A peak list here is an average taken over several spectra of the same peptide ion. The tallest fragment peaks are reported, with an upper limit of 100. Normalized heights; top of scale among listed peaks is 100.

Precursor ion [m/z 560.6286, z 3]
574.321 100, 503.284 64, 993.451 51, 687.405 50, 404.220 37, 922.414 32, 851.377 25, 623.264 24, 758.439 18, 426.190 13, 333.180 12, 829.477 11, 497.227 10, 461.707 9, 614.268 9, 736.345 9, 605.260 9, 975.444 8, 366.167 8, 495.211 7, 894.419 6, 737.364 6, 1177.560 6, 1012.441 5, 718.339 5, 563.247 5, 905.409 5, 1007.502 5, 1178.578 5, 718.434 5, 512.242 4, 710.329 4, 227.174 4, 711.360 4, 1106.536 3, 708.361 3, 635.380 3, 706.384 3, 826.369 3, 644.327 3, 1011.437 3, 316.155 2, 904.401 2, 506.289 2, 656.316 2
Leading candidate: EHVEQLDAALAVATGR
Confidence: 0.99
Chemical formula: C71H118N22O25; Calculated monoisotopic mass: 1678.8638 Da; Intensity explained: 88%; Bonds covered: 11 of 15
Labelled peaks: 316.155 y3-NH3; 333.180 y3; 366.167 b3; 404.220 y4; 426.190 b7²⁺; 461.707 b8²⁺; 495.211 b4; 497.227 b9²⁺; 503.284 y5; 574.321 y6; 605.260 b5-H2O; 623.264 b5; 687.405 y7; 708.361 a6; 718.339 b6-H2O; 736.345 b6; 758.439 y8; 829.477 y9; 851.377 b7; 894.419 a8; 904.401 b8-H2O; 922.414 b8; 975.444 b9-H2O; 993.451 b9; 1106.536 b10; 1177.560 b11; 1178.578 b11 isotope

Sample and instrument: Sampled organism(s): Zea mays. These are CID spectra.